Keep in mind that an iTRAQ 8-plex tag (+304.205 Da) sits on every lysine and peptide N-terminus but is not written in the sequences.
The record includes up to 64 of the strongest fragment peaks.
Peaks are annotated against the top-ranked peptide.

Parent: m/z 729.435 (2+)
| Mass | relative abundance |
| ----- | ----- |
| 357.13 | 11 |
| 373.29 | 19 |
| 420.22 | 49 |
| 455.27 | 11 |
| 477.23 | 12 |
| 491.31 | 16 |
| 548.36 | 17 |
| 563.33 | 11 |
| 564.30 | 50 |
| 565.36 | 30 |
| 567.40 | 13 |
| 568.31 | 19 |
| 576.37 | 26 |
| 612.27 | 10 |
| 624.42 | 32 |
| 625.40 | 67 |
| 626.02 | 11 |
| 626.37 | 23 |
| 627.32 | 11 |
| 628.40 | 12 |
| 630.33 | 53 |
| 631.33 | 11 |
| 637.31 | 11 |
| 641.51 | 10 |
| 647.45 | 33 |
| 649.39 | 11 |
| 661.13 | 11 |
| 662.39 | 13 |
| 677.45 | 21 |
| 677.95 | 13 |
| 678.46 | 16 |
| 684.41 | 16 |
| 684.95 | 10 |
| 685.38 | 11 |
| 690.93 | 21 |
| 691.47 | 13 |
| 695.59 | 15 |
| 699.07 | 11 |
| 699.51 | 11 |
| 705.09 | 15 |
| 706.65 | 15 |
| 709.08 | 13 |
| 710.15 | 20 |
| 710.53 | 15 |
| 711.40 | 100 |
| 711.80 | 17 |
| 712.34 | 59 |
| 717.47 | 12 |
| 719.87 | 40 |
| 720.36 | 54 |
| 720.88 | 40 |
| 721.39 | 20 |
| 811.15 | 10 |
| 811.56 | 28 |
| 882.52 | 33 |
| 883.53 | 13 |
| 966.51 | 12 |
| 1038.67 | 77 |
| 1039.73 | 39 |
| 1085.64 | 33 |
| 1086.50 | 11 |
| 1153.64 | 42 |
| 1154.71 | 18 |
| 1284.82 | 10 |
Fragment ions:
y3 +VVR	373.29
y7	811.56
y8 +A	882.52
y9^2 +V	491.31
y10 +G	1038.67
b1 +N(deam)	420.22
b2 +G	477.23
b3 +V	576.37
b4 +A	647.45
b8	1085.64
b4-NH3	630.33
a3	548.36
precursor-H2O^2	720.36
b4-NH3 13C	631.33
y8 13C	883.53
y10 13C	1039.73
b8 13C	1086.50
ID: N(deam)GVAPIIDVVR (probable)
Molecular formula: C58[13C]7H112N17[15N]O19
Calculated mass: 1456.8556 Da
Explained intensity: 35%
Neutral mass: 1456.855 Da

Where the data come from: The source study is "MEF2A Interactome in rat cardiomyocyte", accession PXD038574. The sample under study is from Rattus norvegicus. Sample conditions: strain: Sprague Dawley; material: primary neonatal cardiomyocytes; treatment: anti-Flag immunoprecipitation; medium: DMEM/F12 with 10% fetal bovine serum; mixed conditions: 3 Flag-MEF2A transfected and 3 non-transfected control IPs. The enzyme used for digestion was trypsin. MS instrument: Orbitrap Fusion | fragmentation: CID. The fragment scans are low resolution (about ±0.5 m/z).